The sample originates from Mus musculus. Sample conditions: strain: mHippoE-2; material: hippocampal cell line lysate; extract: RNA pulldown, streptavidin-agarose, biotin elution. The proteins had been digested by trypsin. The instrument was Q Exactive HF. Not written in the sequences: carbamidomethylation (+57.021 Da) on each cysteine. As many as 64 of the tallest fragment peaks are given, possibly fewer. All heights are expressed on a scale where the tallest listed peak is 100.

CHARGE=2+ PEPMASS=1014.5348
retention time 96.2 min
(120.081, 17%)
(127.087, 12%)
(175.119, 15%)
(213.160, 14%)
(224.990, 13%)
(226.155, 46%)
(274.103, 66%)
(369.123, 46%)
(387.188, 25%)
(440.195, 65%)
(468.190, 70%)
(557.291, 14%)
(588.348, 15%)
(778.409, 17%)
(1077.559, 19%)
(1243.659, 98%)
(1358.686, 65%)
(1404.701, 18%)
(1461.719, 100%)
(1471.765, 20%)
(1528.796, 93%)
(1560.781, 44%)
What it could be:
1. SADLLGLDPTQLTDALTQR (probable)
Cleavages seen: 8 of 18; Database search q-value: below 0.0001; Protein's organism: Mus musculus; Measured neutral mass: 2027.055 Da; Residues the ladder does not order: S1-D3, P9-D14, A15-Q18
Labelled peaks:
(120.081, 17%) <?>
(127.087, 12%) <?>
(175.119, 15%) <y1>
(213.160, 14%) <?>
(224.990, 13%) <?>
(226.155, 46%) <?>
(274.103, 66%) <b3>
(369.123, 46%) <?>
(387.188, 25%) <b4>
(440.195, 65%) <?>
(468.190, 70%) <?>
(557.291, 14%) <b6>
(588.348, 15%) <y5>
(778.409, 17%) <?>
(1077.559, 19%) <?>
(1243.659, 98%) <y11>
(1358.686, 65%) <y12>
(1404.701, 18%) <?>
(1461.719, 100%) <?>
(1471.765, 20%) <y13>
(1528.796, 93%) <y14>
(1560.781, 44%) <?>